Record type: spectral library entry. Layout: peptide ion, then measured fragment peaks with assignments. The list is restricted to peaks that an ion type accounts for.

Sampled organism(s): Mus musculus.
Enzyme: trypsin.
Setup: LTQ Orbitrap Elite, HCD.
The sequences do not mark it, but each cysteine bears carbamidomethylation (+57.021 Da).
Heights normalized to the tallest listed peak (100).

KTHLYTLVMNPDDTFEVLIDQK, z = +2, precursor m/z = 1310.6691
#1 251.150:30% [int. HL]
#2 257.161:29% [y2-H2O]
#3 258.145:50% [y2-NH3]
#4 275.172:55% [y2]
#5 352.198:27% [int. THL]
#6 390.199:73% [y3]
#7 480.293:33% [b4]
#8 503.283:64% [y4]
#9 616.366:100% [y5]
#10 643.355:51% [b5]
#11 715.435:31% [y6]
#12 744.404:31% [b6]
#13 839.473:25% [b7-H2O]
#14 857.486:68% [b7]
#15 953.452:39% [b16^2+]
#16 956.553:91% [b8]
#17 1002.990:36% [b17^2+]
#18 1003.487:50% [b17^2+ 13C]
#19 1059.535:24% [b18^2+]
#20 1087.595:65% [b9]
#21 1092.588:27% [y9]
#22 1201.637:83% [b10]
#23 1207.611:21% [y10]
#24 1419.697:76% [y12]
#25 1533.741:38% [y13]
#26 1664.777:46% [y14]
#27 1763.848:26% [y15]
Certainty: confident

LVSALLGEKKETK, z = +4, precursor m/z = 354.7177
#1 129.102:100% [y1-H2O]
#2 130.086:25% [y1-NH3]
#3 131.082:39% [int. SA-CO]
#4 147.113:34% [y1]
#5 157.134:21% [int. AL-CO]
#6 159.076:31% [int. SA]
#7 185.128:13% [int. AL]
#8 185.165:57% [a2]
#9 213.160:29% [b2]
#10 248.161:37% [y2]
#11 272.161:28% [int. SAL]
#12 282.182:23% [b3-H2O]
#13 300.192:15% [b3]
#14 317.201:13% [y5^2+]
#15 359.193:12% [y3-H2O]
#16 371.230:16% [b4]
#17 385.246:13% [int. SALL]
#18 401.228:26% [y7-H2O^2+]
#19 410.233:84% [y7^2+]
#20 457.770:15% [y8-H2O^2+]
#21 466.775:54% [y8^2+]
#22 505.299:22% [y4]
#23 523.317:26% [y9^2+]
#24 558.835:13% [y10^2+]
#25 602.352:17% [y11^2+]
#26 633.393:22% [y5]
#27 819.456:42% [y7]
Certainty: confident

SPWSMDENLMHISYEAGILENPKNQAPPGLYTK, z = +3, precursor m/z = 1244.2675
#1 129.102:9% [y1-H2O]
#2 157.097:10% [a2]
#3 159.091:18% [immonium W]
#4 185.092:8% [b2]
#5 248.161:14% [y2]
#6 371.172:14% [b3]
#7 411.224:16% [y3]
#8 458.204:9% [b4]
#9 539.294:11% [int. PKNQA]
#10 657.366:12% [y12^2+]
#11 678.381:17% [y6]
#12 704.268:7% [b6]
#13 714.385:9% [y13^2+]
#14 757.425:7% [y7-H2O]
#15 775.435:100% [y7]
#16 835.449:8% [y15^2+]
#17 846.471:14% [y8]
#18 974.916:13% [b17^2+]
#19 1088.567:13% [y10]
#20 1145.583:13% [y21^2+]
#21 1202.120:9% [y22^2+]
#22 1238.261:14% [p-H2O^3+]
#23 1270.661:11% [y23^2+]
#24 1313.717:22% [y12]
#25 1328.547:9% [b11]
#26 1336.179:9% [y24^2+]
#27 1427.760:11% [y13]
#28 1441.635:11% [b12]
#29 1478.685:14% [b26^2+]
#30 1669.886:7% [y15]
Certainty: confident

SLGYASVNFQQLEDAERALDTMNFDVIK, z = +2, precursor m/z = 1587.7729
#1 136.076:16% [immonium Y]
#2 147.112:18% [y1]
#3 258.145:15% [b3]
#4 260.197:25% [y2]
#5 359.265:54% [y3]
#6 393.214:17% [a4]
#7 421.207:13% [b4]
#8 474.293:29% [y4]
#9 492.244:15% [b5]
#10 621.361:17% [y5]
#11 660.334:17% [b7-H2O]
#12 735.402:30% [y6]
#13 866.444:15% [y7]
#14 939.450:19% [b9]
#15 967.487:100% [y8]
#16 1082.513:21% [y9]
#17 1195.573:16% [b11]
#18 1249.091:19% [y21^2+]
#19 1342.151:23% [y23^2+]
#20 1342.644:42% [y23^2+ 13C]
#21 1408.629:13% [b25^2+]
#22 1422.724:15% [y12]
#23 1487.708:28% [y26^2+]
#24 1552.734:14% [b14]
#25 1553.726:15% [b14 13C]
#26 1578.761:19% [p-H2O^2+]
#27 1579.258:97% [p-NH3^2+]
#28 1622.806:52% [y14]
#29 1737.829:12% [y15]
Certainty: confident